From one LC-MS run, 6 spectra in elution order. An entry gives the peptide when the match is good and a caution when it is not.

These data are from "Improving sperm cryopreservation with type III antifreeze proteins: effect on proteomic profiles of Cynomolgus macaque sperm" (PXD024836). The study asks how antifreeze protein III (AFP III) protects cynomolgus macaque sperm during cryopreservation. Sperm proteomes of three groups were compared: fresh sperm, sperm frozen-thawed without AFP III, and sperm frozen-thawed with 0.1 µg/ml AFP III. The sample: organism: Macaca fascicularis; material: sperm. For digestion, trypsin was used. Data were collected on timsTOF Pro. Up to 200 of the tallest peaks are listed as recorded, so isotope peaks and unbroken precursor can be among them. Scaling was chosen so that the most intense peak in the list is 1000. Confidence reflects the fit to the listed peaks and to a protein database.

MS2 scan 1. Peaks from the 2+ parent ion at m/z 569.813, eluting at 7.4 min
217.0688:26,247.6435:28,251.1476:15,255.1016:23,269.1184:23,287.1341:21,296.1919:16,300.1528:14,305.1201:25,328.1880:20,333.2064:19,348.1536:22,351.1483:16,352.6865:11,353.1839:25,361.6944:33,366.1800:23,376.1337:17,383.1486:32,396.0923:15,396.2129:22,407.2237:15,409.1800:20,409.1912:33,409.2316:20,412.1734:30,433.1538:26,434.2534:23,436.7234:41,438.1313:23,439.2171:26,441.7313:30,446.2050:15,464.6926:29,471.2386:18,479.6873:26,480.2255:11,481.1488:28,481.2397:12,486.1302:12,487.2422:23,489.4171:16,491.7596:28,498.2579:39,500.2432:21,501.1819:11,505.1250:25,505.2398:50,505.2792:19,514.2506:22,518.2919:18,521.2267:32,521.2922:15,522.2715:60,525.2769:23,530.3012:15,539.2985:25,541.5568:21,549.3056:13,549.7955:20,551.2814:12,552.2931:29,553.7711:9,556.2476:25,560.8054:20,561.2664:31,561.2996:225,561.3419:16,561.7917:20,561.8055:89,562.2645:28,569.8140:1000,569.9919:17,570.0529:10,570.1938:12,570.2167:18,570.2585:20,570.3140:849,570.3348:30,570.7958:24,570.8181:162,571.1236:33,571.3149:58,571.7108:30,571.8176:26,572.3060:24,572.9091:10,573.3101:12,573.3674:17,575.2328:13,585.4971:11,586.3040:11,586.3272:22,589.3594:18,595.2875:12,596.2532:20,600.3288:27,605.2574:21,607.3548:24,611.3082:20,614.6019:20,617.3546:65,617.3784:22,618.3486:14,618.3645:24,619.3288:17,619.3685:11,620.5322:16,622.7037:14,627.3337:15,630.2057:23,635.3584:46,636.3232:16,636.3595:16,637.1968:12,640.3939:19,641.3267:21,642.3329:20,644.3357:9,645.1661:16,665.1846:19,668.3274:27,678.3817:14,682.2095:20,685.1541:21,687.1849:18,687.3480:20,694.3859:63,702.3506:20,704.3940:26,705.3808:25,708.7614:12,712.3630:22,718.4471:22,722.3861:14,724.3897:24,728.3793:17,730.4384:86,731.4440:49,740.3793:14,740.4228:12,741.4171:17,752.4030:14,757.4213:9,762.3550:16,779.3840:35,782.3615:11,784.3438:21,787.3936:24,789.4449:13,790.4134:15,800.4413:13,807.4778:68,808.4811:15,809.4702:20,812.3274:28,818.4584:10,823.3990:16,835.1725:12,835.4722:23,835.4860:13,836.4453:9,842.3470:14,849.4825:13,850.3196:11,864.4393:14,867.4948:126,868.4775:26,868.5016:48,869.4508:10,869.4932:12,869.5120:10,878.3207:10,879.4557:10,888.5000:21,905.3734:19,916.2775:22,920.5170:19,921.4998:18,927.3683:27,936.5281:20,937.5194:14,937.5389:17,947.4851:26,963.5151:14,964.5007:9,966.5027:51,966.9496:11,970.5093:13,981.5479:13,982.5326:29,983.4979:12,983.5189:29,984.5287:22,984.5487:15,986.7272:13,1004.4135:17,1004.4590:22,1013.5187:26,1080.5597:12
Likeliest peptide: RDHIISIER, probability 99%
Calculated mass: 1137.6255 Da | Matched intensity: 36%
Peak identities: y5 (617.3546), y6 (730.4384), y7 (867.4948), y7++ (434.2534), y8 (982.5326), y8++ (491.7596), b3 (409.1912), b4 (522.2715), b5 (635.3584), b6 (722.3861), b6++ (361.6944), b7 (835.4722), b8 (964.5007), y2-NH3 (287.1341), y4-NH3 (487.2422), y5-NH3 (600.3288), y7-H2O (849.4825), b2-NH3 (255.1016), b4-NH3 (505.2398), b6-H2O++ (352.6865), b6-NH3++ (353.1839), b7-NH3 (818.4584), b7-H2O++ (409.2316), b8-NH3 (947.4851), a7 (807.4778), prec-H2O++ (560.8054), prec-NH3++ (561.2996), prec++ (569.8140), prec-NH3++ 13C (561.8055), b5 13C (636.3595), y6 13C (731.4440), a7 13C (808.4811), y7 13C (868.5016), y7 13C2 (869.5120)

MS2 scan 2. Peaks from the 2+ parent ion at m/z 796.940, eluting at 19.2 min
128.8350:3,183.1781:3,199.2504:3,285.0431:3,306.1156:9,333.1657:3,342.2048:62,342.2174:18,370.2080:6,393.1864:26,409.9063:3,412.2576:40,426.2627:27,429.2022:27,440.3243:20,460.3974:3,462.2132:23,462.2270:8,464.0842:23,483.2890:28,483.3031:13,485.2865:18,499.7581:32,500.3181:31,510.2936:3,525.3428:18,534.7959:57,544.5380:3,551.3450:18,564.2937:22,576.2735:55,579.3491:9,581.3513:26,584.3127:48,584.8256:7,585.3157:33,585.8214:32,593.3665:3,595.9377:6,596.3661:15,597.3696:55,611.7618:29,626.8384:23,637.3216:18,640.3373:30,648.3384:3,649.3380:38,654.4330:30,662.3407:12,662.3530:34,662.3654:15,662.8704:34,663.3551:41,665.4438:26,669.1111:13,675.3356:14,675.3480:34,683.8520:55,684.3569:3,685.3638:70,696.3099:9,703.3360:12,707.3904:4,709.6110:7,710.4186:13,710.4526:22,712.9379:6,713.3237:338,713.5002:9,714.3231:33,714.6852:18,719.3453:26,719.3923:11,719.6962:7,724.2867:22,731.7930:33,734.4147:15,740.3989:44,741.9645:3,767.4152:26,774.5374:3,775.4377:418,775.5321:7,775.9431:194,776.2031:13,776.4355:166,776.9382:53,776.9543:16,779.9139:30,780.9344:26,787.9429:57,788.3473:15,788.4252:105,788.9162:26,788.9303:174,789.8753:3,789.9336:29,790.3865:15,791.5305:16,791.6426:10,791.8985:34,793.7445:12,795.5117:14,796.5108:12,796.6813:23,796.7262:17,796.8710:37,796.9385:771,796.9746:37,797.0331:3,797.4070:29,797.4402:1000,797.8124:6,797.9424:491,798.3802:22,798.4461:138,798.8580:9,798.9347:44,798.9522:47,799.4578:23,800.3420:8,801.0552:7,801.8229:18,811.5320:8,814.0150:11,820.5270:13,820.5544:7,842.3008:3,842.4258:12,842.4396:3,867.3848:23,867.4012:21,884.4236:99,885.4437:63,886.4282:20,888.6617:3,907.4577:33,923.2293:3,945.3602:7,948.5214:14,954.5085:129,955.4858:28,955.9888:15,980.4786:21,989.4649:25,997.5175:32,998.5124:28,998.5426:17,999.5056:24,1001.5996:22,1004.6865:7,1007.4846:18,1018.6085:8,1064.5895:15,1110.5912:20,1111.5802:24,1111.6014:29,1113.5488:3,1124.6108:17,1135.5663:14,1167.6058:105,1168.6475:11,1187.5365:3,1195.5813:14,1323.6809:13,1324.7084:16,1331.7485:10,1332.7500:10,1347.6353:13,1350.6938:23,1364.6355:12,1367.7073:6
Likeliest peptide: IIAQGLIK[Carbamyl]HNAESR, probability 90%
Calculated mass: 1591.8794 Da | Matched intensity: 30%
Peak identities: y4 (462.2270), y5 (576.2735), y6 (713.3237), y7 (884.4236), y8 (997.5175), y9 (1110.5912), y10 (1167.6058), y10++ (584.3127), y11++ (648.3384), y12++ (683.8520), y13++ (740.3989), b4 (426.2627), b5 (483.2890), b6 (596.3661), b12 (1331.7485), y6-NH3 (696.3099), y7-NH3 (867.4012), y8-NH3 (980.4786), y12-NH3++ (675.3480), b6-NH3 (579.3491), b9-H2O++ (500.3181), prec-H2O++ (787.9429), prec-NH3++ (788.4252), prec++ (796.9385), y12++ 13C (684.3569), y6 13C (714.3231), prec-NH3++ 13C (788.9303), y8 13C (998.5124), b12 13C (1332.7500)

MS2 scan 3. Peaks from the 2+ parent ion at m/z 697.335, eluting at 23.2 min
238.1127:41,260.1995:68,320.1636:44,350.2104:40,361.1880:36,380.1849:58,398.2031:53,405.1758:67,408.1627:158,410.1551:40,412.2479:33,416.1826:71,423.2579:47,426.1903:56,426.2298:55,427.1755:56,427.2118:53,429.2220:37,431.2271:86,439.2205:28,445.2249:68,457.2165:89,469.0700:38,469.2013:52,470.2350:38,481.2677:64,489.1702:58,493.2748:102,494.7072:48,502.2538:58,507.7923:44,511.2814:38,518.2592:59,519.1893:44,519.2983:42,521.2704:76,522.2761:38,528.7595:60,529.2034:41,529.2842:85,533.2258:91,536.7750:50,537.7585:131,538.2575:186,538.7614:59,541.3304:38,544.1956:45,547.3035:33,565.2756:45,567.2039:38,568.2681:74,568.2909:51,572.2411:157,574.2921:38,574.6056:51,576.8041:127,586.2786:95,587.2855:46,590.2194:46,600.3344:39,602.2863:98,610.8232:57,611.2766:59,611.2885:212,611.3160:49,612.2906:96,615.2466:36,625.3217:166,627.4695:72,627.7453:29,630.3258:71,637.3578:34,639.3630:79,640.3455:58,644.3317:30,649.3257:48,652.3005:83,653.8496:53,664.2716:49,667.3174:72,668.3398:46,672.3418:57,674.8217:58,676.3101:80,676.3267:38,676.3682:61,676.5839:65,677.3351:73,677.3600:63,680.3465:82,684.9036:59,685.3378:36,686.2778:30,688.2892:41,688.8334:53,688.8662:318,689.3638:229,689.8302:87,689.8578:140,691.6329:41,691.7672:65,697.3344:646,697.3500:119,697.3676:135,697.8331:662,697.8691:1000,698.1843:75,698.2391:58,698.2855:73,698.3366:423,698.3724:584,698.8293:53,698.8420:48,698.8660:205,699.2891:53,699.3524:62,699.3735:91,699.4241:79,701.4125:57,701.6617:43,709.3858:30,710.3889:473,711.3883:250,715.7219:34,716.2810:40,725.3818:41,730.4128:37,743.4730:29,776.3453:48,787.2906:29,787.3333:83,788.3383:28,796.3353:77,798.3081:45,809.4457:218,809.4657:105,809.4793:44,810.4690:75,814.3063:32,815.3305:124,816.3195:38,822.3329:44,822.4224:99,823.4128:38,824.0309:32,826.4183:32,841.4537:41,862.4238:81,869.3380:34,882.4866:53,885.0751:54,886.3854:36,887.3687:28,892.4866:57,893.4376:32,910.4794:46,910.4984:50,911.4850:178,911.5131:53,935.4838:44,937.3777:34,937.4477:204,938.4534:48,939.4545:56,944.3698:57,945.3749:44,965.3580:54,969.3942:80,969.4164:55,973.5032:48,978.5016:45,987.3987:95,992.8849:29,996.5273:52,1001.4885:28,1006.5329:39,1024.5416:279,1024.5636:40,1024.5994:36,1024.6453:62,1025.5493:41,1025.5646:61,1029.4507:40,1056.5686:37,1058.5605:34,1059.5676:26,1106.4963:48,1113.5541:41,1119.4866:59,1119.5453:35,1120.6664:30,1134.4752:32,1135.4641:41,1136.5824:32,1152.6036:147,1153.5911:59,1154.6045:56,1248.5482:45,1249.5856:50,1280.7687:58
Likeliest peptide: TAFHDNEATFLK, probability 99%
Calculated mass: 1392.6674 Da | Matched intensity: 19%
Peak identities: y2 (260.1995), y7 (822.4224), y8 (937.4477), y9++ (537.7585), y10++ (611.2885), b4 (457.2165), b5 (572.2411), b6 (686.2778), b7 (815.3305), b7++ (408.1627), b9 (987.3987), b10 (1134.4752), y9-H2O++ (528.7595), y10-H2O++ (602.2863), b7-NH3 (798.3081), b8-NH3 (869.3380), b9-H2O (969.4164), a4 (429.2220), prec-NH3++ (688.8334), prec++ (697.3344), prec++ 13C (697.8331), y8 13C (938.4534), y8 13C2 (939.4545)

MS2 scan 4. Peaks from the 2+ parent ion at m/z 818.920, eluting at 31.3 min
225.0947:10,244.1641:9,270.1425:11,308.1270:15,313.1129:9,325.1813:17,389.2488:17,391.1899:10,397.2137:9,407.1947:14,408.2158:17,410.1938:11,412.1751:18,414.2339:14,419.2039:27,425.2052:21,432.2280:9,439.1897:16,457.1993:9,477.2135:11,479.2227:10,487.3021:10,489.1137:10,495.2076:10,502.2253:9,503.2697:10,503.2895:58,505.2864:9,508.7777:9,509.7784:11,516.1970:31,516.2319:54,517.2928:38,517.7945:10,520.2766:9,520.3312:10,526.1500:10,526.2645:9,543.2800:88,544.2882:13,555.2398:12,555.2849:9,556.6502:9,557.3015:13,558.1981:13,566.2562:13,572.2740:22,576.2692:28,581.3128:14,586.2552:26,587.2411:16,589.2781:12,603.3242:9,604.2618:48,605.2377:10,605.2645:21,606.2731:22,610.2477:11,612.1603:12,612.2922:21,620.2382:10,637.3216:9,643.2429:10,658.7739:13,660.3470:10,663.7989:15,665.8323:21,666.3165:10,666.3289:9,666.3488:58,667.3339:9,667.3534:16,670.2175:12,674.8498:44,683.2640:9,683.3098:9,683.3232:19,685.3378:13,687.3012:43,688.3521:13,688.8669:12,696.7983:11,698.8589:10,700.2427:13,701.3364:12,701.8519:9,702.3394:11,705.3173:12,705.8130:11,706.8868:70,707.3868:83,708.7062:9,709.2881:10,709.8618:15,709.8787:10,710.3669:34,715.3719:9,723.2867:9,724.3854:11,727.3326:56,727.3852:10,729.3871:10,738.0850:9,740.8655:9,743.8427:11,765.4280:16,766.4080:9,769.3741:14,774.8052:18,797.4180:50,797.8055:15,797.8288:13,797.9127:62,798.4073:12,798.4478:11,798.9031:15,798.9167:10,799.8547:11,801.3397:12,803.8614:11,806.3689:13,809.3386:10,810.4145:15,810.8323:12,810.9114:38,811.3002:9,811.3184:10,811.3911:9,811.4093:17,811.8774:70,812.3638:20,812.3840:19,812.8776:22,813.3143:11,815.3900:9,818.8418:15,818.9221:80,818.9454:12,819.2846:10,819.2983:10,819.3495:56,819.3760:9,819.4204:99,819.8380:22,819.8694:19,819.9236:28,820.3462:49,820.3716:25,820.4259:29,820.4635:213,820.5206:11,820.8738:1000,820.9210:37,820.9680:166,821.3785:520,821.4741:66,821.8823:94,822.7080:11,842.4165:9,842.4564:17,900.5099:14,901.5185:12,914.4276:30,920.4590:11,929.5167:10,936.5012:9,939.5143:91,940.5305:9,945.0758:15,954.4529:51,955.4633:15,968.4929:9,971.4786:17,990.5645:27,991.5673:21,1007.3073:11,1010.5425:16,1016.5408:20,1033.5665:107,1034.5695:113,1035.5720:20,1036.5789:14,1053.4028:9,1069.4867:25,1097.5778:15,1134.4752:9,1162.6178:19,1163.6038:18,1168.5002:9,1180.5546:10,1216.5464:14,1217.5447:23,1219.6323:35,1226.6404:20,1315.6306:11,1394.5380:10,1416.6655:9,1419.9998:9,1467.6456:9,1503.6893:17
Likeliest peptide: FAAQGEPK[Carbamyl]VYNTLR, probability 90%
Calculated mass: 1635.8369 Da | Matched intensity: 16%
Peak identities: y3 (389.2488), y4 (503.2895), y5 (666.3488), y6 (765.4280), y7 (936.5012), y8 (1033.5665), y8++ (517.2928), y9 (1162.6178), y10 (1219.6323), y12++ (709.8618), b6 (604.2618), b7 (701.3364), b9 (971.4786), y8-NH3 (1016.5408), y8-NH3++ (508.7777), y11-NH3++ (665.8323), b6-H2O (586.2552), b6-NH3 (587.2411), b7-H2O (683.3232), b9-NH3 (954.4529), b12-H2O++ (666.3165), a6 (576.2692), prec-NH3++ (810.4145), prec++ (818.9221), y8++ 13C (517.7945), b6 13C (605.2645), y11-NH3++ 13C (666.3289), y5 13C (667.3534), b7 13C (702.3394), b9-NH3 13C (955.4633), y8 13C (1034.5695), y8 13C2 (1035.5720), y8 13C3 (1036.5789)

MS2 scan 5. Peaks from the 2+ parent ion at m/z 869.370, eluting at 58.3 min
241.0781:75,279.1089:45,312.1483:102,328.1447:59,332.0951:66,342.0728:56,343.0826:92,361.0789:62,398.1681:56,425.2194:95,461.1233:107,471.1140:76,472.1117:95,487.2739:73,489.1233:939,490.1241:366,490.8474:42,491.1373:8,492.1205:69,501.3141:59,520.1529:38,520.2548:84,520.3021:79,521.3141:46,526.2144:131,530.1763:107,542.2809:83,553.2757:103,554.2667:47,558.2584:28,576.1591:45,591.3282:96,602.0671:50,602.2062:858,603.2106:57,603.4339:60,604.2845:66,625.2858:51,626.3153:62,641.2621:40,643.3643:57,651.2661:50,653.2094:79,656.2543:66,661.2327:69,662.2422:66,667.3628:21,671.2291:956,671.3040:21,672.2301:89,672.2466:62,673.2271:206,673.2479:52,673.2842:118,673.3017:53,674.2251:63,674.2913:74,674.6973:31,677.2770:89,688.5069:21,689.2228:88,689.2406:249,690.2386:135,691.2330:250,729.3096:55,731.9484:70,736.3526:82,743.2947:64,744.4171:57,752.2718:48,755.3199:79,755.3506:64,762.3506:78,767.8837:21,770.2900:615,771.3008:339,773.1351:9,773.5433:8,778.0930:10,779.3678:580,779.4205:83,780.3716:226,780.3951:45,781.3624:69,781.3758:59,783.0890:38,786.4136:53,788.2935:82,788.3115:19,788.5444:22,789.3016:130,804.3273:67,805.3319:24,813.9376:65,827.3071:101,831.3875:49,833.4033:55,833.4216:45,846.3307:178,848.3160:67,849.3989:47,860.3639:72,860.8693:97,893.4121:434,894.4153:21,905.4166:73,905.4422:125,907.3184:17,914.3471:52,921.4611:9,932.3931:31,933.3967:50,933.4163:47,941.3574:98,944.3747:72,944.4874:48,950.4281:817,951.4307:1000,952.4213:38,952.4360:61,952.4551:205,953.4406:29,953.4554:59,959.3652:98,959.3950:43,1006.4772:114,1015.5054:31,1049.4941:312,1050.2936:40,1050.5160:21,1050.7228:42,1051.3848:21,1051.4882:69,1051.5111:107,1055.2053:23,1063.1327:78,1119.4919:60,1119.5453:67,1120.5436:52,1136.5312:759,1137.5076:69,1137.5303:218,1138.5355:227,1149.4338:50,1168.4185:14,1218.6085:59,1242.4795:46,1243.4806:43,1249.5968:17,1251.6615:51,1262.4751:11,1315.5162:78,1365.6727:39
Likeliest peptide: C[Pyro-carbamidomethyl]SEELSVGNPEGAFMK, probability 70% or something else, probability 30%
Peak identities: y3 (425.2194), y5 (553.2757), y7 (779.3678), y8 (893.4121), y9 (950.4281), y10 (1049.4941), y11 (1136.5312), y12 (1249.5968), b4 (489.1233), b5 (602.2062), b6 (689.2406), b7 (788.3115), b9 (959.3652), b12 (1242.4795), y7-NH3 (762.3506), y9-NH3 (933.4163), y11-NH3 (1119.4919), b3-H2O (342.0728), b4-H2O (471.1140), b6-H2O (671.2291), b7-H2O (770.2900), b8-H2O (827.3071), b9-H2O (941.3574), b11-NH3 (1168.4185), prec-H2O++ (860.3639), b4 13C (490.1241), b5 13C (603.2106), b6-H2O 13C (672.2301), b6 13C (690.2386), y7 13C (780.3716), y7 13C2 (781.3758), prec-H2O++ 13C (860.8693), y8 13C (894.4153), y11 13C (1137.5303), y11 13C2 (1138.5355), b12 13C (1243.4806)

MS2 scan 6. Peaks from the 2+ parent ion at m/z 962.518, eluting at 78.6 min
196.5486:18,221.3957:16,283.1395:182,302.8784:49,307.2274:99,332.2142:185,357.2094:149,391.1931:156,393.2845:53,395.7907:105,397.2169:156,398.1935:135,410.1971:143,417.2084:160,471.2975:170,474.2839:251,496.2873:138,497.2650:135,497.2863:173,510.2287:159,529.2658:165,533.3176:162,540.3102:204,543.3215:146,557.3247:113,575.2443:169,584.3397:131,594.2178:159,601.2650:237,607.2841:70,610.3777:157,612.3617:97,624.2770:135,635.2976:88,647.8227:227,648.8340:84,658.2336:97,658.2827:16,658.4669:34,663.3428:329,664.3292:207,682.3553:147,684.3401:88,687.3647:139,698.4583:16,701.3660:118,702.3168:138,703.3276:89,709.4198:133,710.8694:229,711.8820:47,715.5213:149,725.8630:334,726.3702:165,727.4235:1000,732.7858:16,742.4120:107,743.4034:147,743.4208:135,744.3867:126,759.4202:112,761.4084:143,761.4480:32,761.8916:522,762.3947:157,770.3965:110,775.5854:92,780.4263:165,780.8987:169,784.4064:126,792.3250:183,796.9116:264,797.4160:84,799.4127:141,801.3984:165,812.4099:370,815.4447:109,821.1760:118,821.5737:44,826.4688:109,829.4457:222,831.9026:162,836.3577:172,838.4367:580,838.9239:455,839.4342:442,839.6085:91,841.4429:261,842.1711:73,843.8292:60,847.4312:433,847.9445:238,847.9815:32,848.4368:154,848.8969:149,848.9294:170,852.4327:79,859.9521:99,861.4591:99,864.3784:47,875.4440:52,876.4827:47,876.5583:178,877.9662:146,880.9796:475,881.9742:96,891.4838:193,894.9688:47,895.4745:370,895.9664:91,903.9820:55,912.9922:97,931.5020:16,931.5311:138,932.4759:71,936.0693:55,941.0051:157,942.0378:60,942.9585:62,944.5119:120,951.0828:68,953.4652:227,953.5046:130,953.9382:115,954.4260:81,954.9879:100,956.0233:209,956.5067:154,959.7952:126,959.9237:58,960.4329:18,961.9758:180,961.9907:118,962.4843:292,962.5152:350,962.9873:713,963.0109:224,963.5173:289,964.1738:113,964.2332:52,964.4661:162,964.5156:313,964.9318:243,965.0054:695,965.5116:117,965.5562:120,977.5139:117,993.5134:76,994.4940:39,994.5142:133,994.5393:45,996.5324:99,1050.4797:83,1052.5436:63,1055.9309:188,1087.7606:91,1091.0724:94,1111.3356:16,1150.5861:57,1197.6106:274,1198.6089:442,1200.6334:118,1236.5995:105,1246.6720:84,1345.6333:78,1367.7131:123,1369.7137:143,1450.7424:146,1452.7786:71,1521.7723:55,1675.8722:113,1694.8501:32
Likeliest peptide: KLDSLTTSFGFPVGAATLV, probability 99%
Calculated mass: 1923.0353 Da | Matched intensity: 29%
Peak identities: y3 (332.2142), y5 (474.2839), y8 (727.4235), y10 (931.5311), y14 (1367.7131), b3 (357.2094), b5 (557.3247), b7 (759.4202), b9 (993.5134), b9++ (497.2650), b11 (1197.6106), b12++ (647.8227), b14 (1450.7424), b14++ (725.8630), b15 (1521.7723), b15++ (761.4084), b16++ (796.9116), b17++ (847.4312), b18++ (903.9820), y7-H2O (612.3617), y8-H2O (709.4198), b5-NH3 (540.3102), b7-NH3 (742.4120), b8-NH3 (829.4457), b17-H2O (1675.8722), b17-H2O++ (838.4367), b17-NH3++ (838.9239), b18-H2O++ (894.9688), b18-NH3++ (895.4745), prec-H2O++ (953.5046), prec++ (962.5152), b14++ 13C (726.3702), b16++ 13C (797.4160), prec++ 13C (963.0109), prec++ 13C2 (963.5173)